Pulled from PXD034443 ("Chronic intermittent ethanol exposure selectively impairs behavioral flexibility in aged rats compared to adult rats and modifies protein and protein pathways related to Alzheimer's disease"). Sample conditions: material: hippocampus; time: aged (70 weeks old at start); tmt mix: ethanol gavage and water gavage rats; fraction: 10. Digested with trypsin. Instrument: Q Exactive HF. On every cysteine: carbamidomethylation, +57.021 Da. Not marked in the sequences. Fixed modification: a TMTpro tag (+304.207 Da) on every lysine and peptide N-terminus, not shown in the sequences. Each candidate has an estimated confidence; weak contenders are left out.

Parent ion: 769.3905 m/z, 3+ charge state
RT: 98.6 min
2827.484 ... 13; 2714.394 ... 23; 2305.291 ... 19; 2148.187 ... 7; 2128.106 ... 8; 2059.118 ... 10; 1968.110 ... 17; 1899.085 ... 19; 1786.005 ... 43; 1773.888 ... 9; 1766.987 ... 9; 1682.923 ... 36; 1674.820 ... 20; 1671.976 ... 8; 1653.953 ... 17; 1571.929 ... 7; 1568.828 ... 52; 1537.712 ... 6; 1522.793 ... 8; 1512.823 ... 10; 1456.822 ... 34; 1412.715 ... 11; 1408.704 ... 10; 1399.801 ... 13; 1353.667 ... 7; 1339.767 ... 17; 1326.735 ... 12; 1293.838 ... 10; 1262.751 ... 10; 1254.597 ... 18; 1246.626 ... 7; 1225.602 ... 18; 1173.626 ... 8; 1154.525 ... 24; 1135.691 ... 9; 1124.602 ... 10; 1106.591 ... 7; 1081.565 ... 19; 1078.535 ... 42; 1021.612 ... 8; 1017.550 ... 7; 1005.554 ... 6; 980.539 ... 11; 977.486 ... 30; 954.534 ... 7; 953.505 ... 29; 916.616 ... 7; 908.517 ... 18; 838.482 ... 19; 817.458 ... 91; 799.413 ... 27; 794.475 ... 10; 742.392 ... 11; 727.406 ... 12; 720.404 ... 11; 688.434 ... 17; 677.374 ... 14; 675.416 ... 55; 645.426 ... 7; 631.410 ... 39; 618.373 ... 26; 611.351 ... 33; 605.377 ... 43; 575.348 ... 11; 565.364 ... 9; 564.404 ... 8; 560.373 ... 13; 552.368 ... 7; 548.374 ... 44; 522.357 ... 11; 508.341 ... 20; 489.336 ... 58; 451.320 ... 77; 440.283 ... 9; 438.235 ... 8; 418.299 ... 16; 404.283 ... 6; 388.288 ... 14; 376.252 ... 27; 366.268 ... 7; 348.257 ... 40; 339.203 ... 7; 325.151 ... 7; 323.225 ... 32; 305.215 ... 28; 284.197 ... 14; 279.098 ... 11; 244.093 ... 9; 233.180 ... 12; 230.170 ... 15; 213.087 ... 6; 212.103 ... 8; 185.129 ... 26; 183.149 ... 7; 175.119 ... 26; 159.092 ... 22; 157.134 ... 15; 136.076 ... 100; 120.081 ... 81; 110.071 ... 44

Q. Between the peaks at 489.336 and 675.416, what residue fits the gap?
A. Taking the difference yields 186.080, in agreement with tryptophan (W), residue mass 186.079.

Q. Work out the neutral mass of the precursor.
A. The calculation (m/z − 1.00728) × 3 returns 2305.150 Da.

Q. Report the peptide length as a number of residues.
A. Residue count: 16.

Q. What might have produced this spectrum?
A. AIWYDQFTCPDGFLLR (99%)

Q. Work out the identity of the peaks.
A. Imm-Y = 136.076 | y7 = 817.458 | Imm-F = 120.081 | b2 = 489.336 | b3 = 675.416 | y5 = 605.377 | y9 = 1078.535 | a1 = 348.257 | y8 = 977.486 | b5 = 953.505 | whole tag = 305.215 | b1 = 376.252 | y1 = 175.119 | Imm-W = 159.092 | b4 = 838.482 | b6 = 1081.565 | y10 = 1225.602 | y6 = 720.404 | y11 = 1353.667

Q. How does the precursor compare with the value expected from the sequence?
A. m/z (calc) = 769.3915; error = -1.3 ppm.